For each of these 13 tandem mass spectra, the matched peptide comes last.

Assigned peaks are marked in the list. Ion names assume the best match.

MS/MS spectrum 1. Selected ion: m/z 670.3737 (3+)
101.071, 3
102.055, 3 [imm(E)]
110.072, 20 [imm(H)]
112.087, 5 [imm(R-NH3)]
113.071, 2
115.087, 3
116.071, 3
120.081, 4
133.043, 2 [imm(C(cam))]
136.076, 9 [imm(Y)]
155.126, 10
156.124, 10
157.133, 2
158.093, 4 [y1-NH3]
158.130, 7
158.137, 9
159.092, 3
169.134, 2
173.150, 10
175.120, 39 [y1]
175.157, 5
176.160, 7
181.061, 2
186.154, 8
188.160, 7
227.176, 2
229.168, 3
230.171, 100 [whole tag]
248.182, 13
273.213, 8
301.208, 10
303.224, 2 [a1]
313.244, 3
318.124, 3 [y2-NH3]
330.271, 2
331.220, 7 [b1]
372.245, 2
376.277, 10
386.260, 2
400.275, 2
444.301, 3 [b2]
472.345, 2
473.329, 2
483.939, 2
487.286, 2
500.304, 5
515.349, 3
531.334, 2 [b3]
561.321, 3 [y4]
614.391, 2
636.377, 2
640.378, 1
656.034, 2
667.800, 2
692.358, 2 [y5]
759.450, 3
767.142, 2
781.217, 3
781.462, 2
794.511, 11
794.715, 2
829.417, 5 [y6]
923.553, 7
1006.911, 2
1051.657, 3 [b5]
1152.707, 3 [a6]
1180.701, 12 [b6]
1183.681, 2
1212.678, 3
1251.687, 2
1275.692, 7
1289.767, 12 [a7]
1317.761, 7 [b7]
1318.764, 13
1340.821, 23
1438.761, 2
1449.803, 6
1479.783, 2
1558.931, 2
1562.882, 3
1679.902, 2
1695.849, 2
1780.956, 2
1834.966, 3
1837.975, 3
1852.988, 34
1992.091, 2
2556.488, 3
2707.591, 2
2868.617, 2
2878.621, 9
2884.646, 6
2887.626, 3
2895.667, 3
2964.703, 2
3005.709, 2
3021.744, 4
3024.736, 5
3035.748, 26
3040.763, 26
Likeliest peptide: (+229.16)-TLSYK(+229.16)EHMILC(+57.02)R (0.99)
Monoisotopic mass: 2008.1004 Da
Explained intensity: 38%
Backbone bonds with an ion: 8 of 11

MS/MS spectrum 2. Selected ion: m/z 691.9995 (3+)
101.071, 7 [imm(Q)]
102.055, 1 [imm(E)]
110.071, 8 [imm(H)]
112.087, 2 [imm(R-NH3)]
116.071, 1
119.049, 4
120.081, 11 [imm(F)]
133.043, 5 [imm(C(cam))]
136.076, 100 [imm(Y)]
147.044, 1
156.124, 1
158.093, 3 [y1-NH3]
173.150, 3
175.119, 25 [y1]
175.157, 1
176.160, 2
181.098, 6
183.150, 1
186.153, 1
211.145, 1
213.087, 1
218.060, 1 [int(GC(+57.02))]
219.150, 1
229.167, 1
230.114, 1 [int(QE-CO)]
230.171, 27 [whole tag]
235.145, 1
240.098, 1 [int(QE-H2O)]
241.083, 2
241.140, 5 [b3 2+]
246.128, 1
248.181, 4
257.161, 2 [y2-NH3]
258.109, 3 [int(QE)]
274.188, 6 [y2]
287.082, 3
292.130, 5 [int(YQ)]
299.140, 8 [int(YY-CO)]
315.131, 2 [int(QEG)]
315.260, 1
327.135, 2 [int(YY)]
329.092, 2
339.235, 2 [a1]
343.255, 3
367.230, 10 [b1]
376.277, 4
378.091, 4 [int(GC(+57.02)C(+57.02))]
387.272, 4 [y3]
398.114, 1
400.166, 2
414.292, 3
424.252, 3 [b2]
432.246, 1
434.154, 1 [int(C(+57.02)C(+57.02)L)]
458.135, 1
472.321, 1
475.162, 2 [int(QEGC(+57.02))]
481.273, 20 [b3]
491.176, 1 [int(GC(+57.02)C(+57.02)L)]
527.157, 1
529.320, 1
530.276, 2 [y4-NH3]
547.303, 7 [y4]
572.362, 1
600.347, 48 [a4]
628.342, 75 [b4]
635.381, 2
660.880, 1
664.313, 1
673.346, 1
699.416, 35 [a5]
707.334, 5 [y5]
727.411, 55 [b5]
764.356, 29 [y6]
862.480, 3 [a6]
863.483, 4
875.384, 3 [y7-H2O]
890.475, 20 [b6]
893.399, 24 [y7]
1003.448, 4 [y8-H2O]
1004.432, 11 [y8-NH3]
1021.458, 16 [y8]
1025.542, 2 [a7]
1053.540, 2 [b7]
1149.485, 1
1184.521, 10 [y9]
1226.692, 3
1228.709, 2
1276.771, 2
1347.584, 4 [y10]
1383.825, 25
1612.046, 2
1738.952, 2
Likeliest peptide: (+229.16)-HGGFVYYQEGC(+57.02)C(+57.02)LVR (0.99)
Monoisotopic mass: 2072.9763 Da
Explained intensity: 85%
Backbone bonds with an ion: 14 of 14

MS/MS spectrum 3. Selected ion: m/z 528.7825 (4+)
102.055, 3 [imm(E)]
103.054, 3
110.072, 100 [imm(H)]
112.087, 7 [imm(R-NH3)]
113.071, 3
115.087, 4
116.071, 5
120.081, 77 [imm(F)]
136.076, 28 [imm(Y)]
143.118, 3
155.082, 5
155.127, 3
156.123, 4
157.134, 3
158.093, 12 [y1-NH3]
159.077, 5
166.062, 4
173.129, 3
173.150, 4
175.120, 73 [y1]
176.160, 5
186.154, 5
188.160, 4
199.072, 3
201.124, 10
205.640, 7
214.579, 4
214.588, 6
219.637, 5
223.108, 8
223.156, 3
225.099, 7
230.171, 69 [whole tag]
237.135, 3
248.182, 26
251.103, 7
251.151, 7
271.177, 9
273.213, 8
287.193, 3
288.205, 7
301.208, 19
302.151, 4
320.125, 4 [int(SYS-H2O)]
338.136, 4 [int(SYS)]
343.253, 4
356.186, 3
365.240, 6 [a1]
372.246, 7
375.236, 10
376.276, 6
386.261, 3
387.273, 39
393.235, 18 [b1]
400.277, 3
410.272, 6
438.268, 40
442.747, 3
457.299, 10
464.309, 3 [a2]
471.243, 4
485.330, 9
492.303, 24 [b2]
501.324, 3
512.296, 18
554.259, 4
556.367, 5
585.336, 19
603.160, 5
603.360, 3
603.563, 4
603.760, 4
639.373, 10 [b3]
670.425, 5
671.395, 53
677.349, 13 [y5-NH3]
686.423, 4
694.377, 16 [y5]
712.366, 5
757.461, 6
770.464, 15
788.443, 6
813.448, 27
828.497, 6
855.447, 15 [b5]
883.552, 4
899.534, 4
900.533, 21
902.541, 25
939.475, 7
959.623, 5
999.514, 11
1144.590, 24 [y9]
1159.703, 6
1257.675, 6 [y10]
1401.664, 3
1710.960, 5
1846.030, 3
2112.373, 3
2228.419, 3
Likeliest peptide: (+229.16)-YVFTDISYSIPHRER (0.99)
Monoisotopic mass: 2111.1003 Da
Explained intensity: 44%
Backbone bonds with an ion: 7 of 14

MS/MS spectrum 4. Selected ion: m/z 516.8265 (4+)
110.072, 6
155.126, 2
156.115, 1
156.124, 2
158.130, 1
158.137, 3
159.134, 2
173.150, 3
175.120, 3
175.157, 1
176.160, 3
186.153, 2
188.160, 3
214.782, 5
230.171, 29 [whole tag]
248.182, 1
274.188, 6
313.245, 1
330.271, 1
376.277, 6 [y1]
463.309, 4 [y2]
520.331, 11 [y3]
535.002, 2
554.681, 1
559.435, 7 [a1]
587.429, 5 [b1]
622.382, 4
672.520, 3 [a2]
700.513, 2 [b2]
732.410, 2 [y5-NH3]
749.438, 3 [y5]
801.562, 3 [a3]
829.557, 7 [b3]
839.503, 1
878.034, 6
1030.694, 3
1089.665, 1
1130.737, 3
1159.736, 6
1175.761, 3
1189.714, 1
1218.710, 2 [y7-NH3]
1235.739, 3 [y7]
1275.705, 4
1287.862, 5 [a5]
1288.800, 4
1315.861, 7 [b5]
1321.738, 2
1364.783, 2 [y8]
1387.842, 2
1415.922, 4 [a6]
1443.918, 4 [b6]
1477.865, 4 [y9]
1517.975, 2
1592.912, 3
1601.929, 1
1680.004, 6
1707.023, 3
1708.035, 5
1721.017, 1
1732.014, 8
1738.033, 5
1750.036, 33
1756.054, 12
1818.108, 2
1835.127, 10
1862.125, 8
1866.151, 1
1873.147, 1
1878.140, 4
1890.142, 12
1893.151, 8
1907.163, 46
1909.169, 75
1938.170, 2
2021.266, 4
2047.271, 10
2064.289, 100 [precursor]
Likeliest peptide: (+229.16)-K(+229.16)LEK(+229.16)EQTGSK(+229.16) (0.90)
Monoisotopic mass: 2063.2762 Da
Explained intensity: 38%
Backbone bonds with an ion: 8 of 9

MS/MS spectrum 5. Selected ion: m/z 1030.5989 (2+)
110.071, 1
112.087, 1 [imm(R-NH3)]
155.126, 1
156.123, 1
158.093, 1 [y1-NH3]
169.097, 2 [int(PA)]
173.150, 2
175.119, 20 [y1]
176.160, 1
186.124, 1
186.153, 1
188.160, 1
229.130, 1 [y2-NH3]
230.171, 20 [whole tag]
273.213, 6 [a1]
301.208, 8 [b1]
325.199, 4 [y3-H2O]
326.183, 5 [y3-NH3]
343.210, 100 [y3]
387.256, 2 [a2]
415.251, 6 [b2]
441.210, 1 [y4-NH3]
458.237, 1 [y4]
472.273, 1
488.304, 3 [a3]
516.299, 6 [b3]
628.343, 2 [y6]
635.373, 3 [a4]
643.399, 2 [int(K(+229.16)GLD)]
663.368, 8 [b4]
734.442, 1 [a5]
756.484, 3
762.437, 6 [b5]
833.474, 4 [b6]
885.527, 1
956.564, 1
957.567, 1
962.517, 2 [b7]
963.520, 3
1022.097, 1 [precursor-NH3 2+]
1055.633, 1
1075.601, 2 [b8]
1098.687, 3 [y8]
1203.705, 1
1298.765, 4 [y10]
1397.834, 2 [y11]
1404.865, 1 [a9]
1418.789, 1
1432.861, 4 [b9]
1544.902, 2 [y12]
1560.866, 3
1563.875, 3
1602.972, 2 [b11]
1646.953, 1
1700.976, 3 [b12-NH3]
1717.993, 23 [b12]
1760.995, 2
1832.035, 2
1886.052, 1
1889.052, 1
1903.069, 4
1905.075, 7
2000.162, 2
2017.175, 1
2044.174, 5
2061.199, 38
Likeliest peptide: (+229.16)-ANTFVAELK(+229.16)GLDPAR (0.99)
Monoisotopic mass: 2059.1832 Da
Explained intensity: 74%
Backbone bonds with an ion: 12 of 14

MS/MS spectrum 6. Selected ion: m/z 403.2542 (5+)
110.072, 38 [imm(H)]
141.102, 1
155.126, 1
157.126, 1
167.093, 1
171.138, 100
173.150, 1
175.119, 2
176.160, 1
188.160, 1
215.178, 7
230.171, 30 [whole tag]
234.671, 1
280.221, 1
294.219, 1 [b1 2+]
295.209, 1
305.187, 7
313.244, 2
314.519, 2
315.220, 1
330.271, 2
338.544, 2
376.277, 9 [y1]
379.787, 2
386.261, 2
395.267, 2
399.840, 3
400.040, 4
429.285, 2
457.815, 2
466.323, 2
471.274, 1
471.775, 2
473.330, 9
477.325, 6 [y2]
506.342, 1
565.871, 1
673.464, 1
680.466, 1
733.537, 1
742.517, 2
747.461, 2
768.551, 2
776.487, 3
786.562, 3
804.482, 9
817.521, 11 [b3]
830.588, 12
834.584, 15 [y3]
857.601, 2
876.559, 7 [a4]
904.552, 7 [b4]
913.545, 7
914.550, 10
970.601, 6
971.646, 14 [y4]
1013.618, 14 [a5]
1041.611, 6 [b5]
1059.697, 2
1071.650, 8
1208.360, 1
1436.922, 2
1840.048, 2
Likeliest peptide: (+229.16)-K(+229.16)TESHHK(+229.16)TK(+229.16) (0.99)
Monoisotopic mass: 2011.2350 Da
Explained intensity: 39%
Backbone bonds with an ion: 7 of 8

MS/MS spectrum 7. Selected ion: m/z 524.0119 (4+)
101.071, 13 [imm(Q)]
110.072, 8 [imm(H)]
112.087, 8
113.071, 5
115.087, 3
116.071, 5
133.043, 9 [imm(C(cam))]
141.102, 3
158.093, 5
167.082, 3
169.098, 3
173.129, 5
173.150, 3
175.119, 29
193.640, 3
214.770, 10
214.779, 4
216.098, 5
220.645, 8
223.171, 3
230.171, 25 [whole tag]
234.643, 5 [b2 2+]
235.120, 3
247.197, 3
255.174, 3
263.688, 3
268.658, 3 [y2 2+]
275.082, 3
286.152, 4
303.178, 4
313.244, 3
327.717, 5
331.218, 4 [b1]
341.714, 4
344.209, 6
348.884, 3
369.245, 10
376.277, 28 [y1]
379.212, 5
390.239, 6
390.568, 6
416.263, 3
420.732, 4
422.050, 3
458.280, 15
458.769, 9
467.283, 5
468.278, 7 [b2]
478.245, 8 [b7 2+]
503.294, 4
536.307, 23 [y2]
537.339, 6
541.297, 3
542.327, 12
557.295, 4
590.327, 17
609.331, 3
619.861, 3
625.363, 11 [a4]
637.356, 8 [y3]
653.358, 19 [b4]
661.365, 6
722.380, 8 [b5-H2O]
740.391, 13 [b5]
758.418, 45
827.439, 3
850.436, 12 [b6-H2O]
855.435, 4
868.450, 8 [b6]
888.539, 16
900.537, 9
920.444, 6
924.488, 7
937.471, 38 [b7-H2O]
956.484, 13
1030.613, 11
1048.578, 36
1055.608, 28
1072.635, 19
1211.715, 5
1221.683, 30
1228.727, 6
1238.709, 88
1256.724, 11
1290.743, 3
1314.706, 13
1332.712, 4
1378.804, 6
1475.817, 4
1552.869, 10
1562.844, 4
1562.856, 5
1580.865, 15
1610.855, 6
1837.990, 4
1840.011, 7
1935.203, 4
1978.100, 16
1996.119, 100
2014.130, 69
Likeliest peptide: (+229.16)-THGQSQSINC(+57.02)NTC(+57.02)K(+229.16) (0.99)
Monoisotopic mass: 2092.0196 Da
Explained intensity: 22%
Backbone bonds with an ion: 9 of 13

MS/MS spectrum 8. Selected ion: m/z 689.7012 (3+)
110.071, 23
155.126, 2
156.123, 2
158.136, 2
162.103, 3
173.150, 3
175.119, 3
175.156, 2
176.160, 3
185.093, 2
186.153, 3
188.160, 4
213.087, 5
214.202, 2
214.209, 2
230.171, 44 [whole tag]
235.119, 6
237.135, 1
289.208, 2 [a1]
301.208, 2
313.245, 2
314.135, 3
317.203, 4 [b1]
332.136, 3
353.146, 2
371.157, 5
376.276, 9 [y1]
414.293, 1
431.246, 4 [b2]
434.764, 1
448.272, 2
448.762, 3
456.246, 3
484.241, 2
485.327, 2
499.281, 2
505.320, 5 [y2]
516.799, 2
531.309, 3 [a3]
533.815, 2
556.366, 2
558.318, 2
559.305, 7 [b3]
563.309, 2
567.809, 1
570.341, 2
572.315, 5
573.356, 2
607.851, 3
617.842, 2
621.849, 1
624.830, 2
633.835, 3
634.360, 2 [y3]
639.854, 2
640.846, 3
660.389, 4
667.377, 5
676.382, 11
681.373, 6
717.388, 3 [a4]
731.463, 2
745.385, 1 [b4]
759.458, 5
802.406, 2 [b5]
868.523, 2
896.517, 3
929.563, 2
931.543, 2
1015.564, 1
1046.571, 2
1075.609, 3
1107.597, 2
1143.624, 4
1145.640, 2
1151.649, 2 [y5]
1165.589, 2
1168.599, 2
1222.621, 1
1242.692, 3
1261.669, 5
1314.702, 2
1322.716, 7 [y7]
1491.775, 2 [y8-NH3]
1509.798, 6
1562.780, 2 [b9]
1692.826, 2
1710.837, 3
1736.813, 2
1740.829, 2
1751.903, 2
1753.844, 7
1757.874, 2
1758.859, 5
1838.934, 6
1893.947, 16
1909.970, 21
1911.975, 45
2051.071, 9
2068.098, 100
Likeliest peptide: (+229.16)-SNQWGNC(+57.02)K(+229.16)EEK(+229.16) (0.90)
Monoisotopic mass: 2066.0824 Da
Explained intensity: 19%
Backbone bonds with an ion: 9 of 10

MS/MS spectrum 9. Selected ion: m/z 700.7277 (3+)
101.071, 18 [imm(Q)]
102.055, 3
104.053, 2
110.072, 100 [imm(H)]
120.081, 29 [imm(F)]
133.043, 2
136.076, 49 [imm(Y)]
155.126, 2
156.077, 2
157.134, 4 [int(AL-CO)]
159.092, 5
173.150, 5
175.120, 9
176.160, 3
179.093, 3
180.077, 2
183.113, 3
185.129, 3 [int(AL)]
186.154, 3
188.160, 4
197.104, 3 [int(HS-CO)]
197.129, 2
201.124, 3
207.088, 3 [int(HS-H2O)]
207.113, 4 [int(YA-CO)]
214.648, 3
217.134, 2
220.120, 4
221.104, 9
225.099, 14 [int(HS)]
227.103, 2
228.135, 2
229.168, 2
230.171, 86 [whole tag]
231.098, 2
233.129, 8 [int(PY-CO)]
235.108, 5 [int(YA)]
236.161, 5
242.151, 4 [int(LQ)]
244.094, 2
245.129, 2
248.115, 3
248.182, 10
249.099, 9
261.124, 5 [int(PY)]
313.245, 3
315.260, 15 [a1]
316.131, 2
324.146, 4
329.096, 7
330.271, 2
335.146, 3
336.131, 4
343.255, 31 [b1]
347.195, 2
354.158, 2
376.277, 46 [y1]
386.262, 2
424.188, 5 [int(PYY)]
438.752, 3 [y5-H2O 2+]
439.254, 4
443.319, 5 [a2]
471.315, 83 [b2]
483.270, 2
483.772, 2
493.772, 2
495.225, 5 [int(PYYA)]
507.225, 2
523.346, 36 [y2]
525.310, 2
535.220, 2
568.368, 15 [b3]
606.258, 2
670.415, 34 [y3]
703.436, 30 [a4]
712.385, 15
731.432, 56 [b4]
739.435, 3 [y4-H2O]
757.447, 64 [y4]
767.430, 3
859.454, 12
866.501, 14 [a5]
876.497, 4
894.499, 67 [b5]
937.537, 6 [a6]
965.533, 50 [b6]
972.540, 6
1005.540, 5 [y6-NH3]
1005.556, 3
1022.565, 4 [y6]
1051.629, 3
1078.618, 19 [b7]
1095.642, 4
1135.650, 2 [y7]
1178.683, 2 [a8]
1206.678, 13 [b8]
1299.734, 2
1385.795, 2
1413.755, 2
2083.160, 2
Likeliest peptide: (+229.16)-IQPYYALQHSFFK(+229.16) (0.99)
Monoisotopic mass: 2099.1610 Da
Explained intensity: 82%
Backbone bonds with an ion: 12 of 12

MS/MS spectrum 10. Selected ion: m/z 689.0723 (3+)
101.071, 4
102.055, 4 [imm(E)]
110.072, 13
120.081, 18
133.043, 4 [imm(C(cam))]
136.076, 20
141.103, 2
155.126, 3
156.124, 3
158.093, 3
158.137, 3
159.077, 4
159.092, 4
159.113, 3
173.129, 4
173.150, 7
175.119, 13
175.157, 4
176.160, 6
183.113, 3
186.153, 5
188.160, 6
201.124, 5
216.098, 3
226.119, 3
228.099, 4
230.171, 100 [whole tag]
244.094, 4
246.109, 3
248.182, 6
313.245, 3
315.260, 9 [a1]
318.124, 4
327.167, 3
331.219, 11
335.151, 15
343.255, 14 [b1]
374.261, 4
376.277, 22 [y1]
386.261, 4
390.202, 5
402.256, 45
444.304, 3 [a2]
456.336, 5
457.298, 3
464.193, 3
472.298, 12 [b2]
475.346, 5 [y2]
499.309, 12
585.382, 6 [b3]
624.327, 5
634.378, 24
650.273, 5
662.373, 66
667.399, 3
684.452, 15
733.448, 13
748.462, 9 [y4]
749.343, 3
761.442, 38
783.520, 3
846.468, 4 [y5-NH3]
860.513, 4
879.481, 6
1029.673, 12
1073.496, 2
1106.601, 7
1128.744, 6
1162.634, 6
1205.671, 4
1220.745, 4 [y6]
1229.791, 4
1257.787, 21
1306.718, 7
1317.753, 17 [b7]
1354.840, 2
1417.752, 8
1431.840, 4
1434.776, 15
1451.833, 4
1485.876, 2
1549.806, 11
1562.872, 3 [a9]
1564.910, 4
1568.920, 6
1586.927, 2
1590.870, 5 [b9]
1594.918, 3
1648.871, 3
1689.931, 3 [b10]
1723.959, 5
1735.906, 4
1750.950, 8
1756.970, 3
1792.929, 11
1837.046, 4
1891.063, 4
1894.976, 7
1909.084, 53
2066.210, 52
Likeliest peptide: (+229.16)-LELMEK(+229.16)DLC(+57.02)VK(+229.16) (0.90)
Monoisotopic mass: 2064.1932 Da
Explained intensity: 23%
Backbone bonds with an ion: 7 of 10

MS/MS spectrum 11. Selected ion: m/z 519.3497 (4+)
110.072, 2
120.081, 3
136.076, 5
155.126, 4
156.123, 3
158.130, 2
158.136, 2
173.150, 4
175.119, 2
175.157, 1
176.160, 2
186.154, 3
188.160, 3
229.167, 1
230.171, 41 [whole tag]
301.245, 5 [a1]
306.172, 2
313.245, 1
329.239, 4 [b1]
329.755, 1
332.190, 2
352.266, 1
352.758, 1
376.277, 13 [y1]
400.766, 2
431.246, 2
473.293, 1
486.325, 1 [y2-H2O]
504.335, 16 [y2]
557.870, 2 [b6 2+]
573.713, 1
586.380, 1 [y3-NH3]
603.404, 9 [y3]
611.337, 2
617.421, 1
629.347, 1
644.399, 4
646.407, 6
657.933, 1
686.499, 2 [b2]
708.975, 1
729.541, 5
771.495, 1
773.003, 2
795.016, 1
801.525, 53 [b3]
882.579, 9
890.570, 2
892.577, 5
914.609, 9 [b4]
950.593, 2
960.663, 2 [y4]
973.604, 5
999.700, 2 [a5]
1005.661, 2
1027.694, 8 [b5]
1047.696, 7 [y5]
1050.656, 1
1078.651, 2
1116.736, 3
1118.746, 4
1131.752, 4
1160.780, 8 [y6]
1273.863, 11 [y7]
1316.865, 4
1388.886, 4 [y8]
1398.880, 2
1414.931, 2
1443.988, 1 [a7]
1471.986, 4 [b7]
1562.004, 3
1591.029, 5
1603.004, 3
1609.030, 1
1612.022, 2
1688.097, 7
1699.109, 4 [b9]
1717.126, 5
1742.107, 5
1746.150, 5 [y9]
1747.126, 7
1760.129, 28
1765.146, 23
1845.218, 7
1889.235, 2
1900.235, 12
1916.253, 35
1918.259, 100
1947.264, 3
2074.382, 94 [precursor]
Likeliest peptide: (+229.16)-VK(+229.16)DILSK(+229.16)VQK(+229.16) (0.99)
Monoisotopic mass: 2073.3697 Da
Explained intensity: 45%
Backbone bonds with an ion: 9 of 9

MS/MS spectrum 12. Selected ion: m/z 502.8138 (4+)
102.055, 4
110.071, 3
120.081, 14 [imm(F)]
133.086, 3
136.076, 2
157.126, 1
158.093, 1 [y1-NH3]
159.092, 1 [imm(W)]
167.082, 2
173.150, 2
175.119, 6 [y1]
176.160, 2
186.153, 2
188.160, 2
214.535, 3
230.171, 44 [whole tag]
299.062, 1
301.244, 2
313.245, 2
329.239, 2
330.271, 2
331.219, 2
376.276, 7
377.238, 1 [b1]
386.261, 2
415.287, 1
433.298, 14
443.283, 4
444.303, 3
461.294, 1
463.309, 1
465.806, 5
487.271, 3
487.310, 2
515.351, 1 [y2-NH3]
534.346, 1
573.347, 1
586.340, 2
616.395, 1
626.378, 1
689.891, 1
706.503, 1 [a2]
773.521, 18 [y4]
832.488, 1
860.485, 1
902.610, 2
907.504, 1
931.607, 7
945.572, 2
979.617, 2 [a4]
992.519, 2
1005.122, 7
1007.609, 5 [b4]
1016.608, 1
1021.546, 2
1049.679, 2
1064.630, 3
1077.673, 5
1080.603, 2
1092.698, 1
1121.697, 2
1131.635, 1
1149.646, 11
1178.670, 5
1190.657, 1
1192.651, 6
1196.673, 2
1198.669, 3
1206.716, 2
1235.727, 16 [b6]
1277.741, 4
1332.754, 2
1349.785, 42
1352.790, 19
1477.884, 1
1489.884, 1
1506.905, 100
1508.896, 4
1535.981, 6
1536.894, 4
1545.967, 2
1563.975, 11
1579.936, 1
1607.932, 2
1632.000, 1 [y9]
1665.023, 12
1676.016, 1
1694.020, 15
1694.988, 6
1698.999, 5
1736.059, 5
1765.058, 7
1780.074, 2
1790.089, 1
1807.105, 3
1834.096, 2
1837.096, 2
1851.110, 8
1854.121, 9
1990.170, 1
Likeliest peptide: (+229.16)-FK(+229.16)WSIDLQK(+229.16)R (0.90)
Monoisotopic mass: 2007.2238 Da
Explained intensity: 20%
Backbone bonds with an ion: 4 of 9

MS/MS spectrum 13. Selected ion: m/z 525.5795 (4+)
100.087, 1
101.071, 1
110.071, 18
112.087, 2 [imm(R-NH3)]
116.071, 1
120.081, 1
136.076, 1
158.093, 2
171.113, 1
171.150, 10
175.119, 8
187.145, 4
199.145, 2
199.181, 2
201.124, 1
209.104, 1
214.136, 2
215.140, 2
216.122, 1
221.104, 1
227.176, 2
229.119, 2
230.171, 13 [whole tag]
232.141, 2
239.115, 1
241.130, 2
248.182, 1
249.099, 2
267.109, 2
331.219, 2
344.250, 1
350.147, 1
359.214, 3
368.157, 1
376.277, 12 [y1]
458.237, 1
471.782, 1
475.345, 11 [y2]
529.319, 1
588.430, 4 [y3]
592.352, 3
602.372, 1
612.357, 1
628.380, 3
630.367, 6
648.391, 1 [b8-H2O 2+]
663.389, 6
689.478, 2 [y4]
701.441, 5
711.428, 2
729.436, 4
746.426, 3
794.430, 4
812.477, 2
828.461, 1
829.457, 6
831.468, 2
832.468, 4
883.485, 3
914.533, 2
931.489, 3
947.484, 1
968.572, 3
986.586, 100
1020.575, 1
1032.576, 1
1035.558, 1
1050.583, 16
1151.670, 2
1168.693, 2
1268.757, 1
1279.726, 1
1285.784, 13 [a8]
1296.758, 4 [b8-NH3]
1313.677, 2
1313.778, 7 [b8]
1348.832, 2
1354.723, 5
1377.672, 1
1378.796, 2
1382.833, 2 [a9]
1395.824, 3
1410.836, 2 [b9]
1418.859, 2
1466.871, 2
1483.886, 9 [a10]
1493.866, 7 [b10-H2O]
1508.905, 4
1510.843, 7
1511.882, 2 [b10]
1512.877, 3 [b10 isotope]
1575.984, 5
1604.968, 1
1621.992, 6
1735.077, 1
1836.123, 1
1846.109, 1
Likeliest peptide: (+229.16)-RPPK(+229.16)MTGSPTLVK(+229.16) (0.90)
Monoisotopic mass: 2098.2905 Da
Explained intensity: 22%
Backbone bonds with an ion: 5 of 12

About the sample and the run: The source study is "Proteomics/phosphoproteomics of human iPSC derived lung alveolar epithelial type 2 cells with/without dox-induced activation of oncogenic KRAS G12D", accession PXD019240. This one is from Homo sapiens. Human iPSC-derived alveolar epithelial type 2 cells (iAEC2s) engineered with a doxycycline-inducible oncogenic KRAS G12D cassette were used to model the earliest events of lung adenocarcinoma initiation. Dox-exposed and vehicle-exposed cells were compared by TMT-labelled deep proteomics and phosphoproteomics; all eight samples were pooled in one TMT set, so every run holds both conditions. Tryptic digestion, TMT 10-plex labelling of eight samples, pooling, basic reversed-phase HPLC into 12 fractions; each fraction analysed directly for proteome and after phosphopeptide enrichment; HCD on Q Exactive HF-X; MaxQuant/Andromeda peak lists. Protease: trypsin. Instrument = Q Exactive HF-X. Where isotope peaks gave a fragment's charge, it was converted to its singly charged m/z.